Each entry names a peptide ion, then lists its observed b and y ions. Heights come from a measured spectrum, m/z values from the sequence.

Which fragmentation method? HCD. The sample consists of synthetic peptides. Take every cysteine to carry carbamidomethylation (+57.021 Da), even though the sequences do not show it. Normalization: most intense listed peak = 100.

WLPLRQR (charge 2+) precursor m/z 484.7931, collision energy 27
175.119 (22) y1
300.171 (22) b2
335.211 (100) y5++
391.753 (11) y6++
669.415 (78) y5

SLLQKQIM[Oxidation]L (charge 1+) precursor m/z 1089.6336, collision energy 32
201.123 (32) b2
279.137 (7) y2
314.207 (34) b3
392.221 (6) y3
442.266 (30) b4
520.280 (5) y4
570.361 (18) b5
648.375 (39) y5
698.420 (100) b6
776.433 (11) y6
811.504 (53) b7
889.518 (9) y7
958.539 (11) b8

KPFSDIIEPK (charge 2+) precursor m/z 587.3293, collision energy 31
147.113 (7) y1
226.155 (25) b2
244.166 (100) y2
373.208 (7) y3
460.255 (1) b4
486.292 (5) y4
514.277 (4) b9++
523.282 (29) y9++
575.282 (6) b5
599.376 (7) y5
688.366 (11) b6
714.403 (3) y6
801.451 (28) b7
930.493 (41) b8
948.504 (21) y8
1027.546 (2) b9
1045.556 (45) y9